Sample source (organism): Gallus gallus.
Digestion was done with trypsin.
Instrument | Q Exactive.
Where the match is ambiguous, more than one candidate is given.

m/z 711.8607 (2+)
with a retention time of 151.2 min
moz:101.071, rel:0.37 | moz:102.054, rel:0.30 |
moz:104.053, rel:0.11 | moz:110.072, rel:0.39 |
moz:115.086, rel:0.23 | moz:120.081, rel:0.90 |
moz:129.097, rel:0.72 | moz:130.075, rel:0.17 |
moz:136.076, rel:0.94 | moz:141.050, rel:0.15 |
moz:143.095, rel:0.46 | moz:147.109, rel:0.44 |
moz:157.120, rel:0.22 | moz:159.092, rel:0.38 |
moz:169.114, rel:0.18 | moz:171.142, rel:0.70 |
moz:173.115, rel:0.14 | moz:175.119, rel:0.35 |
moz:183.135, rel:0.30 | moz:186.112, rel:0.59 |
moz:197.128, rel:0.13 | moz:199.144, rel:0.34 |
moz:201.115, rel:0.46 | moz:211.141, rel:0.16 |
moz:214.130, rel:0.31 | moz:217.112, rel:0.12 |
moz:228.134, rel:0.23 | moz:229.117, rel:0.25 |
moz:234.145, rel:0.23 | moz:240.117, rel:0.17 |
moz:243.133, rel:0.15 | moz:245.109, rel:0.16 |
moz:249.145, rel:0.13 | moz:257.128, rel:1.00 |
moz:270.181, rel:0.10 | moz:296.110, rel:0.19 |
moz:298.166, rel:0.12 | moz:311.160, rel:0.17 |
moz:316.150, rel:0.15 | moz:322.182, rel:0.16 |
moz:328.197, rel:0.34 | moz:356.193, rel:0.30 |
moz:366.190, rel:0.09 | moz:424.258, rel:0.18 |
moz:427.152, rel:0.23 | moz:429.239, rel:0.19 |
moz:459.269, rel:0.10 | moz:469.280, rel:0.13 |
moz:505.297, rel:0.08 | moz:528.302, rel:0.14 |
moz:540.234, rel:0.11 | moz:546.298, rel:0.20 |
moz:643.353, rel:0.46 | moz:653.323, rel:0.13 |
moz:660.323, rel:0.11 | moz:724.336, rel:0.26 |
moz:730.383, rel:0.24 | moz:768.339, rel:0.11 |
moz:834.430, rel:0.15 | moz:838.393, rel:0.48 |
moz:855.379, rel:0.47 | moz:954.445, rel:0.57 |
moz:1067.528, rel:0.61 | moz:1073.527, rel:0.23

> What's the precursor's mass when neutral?
Take the m/z, subtract 1.00728, multiply what remains by 2, and you get 1421.707 Da.

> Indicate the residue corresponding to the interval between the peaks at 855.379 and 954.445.
A gap of 99.066 fits valine (V), residue mass 99.068.

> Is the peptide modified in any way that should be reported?
Yes, list methylthio (MMTS) blocking on C12.

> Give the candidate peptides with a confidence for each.
AANVLVSDLLMC(mmts)K
How sure: 0.99

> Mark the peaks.
104.053 imm. M
115.086 a2
257.128 b3
296.110 y2
316.150 internal-SDL
328.197 a4
356.193 b4
427.152 y3
469.280 b5
540.234 y4
653.323 y5
768.339 y6
855.379 y7
954.445 y8
1067.528 y9

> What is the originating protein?
Tyrosine-protein kinase (LYN, A0A8V0XKJ7), residues 405 to 417.

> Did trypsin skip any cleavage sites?
Count: 0.

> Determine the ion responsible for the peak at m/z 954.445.
m/z 954.445, ion y8, the last 8 residues (VSDLLMCK), charge 1+.

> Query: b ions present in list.
b3, b4 and b5.